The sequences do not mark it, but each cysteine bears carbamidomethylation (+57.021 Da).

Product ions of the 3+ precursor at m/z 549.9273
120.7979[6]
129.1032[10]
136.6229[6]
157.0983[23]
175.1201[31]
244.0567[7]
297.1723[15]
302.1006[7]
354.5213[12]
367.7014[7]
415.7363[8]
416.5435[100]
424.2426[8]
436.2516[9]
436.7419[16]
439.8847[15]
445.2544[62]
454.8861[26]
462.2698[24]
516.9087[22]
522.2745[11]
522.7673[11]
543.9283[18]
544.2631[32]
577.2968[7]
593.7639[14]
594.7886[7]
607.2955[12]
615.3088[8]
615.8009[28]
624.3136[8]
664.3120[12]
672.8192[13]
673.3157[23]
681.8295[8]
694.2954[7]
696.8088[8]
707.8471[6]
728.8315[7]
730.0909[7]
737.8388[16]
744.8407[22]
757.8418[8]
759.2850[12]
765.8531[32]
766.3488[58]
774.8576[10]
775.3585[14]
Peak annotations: 175.1201 is y1 +R; 462.2698 is y4 +SVT; 577.2968 is y5 +D; 445.2544 is y7(2+) +RR; 624.3136 is y11(2+); 681.8295 is y12(2+) +N[Deamidated]; 454.8861 is y12(3+); 774.8576 is y14(2+) +GE; 516.9087 is y14(3+); 157.0983 is b2 +VG; 759.2850 is b8; 593.7639 is b11(2+) +RRD; 436.2516 is y7-18(2+); 436.7419 is y7-17(2+); 522.2745 is y9-18(2+); 522.7673 is y9-17(2+); 615.3088 is y11-18(2+); 615.8009 is y11-17(2+); 672.8192 is y12-18(2+); 673.3157 is y12-17(2+); 737.8388 is y13-17(2+); 765.8531 is y14-18(2+); 766.3488 is y14-17(2+); 129.1032 is a2; 543.9283 is precursor-18(3+); 302.1006 is internal GEN[Deamidated]; 544.2631 is precursor-18(3+) M+1; 775.3585 is y14(2+) M+1
Possible identities:
- VGEN[Deamidated]GEGDRRDSVTR	near certain
Modifications: deamidation on N4 | Monoisotopic mass: 1646.7608 Da | Precursor mass error: -0.5 ppm | Cleavages seen: 8 of 14 | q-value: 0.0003 | Taxon: Trichoplusia ni

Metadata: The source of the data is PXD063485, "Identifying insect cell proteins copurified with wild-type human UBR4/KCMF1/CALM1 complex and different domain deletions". Taxon: Trichoplusia ni. Sample details: strain: High Five cells; material: purified recombinant human UBR4/KCMF1/CALM1 complex with copurified insect proteins; extract: HisTrap affinity and size-exclusion purification. Protease used: trypsin. Instrument: Orbitrap Exploris 480, HCD.